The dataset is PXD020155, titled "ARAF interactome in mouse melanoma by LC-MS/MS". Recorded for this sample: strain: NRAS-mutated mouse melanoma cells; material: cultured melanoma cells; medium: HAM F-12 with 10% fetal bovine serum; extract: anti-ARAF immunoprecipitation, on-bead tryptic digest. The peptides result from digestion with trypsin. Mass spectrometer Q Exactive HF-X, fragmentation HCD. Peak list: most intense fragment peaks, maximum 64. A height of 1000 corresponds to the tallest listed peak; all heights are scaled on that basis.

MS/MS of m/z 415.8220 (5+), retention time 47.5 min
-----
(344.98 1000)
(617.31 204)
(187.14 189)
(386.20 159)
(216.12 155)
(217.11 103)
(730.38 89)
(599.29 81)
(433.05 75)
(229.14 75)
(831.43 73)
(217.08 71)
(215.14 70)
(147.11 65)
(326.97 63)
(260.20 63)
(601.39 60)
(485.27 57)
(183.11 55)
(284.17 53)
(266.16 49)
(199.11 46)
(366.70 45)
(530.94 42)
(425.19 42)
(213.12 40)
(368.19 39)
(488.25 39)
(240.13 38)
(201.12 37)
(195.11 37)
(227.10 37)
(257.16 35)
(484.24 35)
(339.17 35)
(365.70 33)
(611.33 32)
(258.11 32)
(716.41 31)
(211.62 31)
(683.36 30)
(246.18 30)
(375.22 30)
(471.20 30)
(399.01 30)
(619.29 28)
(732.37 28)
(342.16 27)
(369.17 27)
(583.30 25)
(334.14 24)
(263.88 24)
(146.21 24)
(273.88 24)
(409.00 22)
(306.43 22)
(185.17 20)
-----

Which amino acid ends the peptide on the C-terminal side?
K (lysine).

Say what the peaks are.
147.11 -> y1 | 284.17 -> y2 | 216.12 -> y3^2+ | 488.25 -> y4 | 617.31 -> y5 | 730.38 -> y6 | 365.70 -> y6^2+ | 831.43 -> y7 | 530.94 -> y13^3+ | 257.16 -> b2 | 386.20 -> b3 | 485.27 -> b4 | 266.16 -> y2-H2O | 599.29 -> y5-H2O | 240.13 -> b2-NH3 | 368.19 -> b3-H2O | 369.17 -> b3-NH3 | 342.16 -> internal GFH | 484.24 -> internal PEEK

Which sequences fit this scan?
KQEVPEEKYLTLEGFHK
Confidence: 99%
Competing matches: none found

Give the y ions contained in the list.
y1, y2, y3, y4, y5, y6, y7 and y13.

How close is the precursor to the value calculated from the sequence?
With a calculated m/z of 415.8220, the error comes to +0.1 ppm.